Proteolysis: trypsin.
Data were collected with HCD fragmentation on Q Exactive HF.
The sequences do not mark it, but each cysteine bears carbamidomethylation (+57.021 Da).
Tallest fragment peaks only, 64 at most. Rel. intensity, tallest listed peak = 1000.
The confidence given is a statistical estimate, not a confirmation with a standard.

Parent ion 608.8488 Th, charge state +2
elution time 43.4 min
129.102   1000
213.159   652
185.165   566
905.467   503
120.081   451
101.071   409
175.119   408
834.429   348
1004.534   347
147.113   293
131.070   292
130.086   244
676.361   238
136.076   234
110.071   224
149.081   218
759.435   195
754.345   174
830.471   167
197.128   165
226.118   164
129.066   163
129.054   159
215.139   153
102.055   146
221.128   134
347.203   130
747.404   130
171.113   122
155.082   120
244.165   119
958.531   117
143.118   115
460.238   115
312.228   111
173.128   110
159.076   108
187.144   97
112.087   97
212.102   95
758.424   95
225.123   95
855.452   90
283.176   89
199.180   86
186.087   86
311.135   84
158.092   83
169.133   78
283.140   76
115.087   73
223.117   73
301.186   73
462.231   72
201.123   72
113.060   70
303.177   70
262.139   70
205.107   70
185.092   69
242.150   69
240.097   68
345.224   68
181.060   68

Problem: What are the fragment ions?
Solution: {"213.159": "b2", "185.165": "a2", "905.467": "y9", "175.119": "y1", "834.429": "y8", "1004.534": "y10", "676.361": "y6", "347.203": "y3", "747.404": "y7", "312.228": "b3", "112.087": "imm(R-NH3)", "158.092": "y1-NH3", "462.231": "y4"}

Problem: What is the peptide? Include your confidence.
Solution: VLVASATLDTAR
Chance of being right: 0.99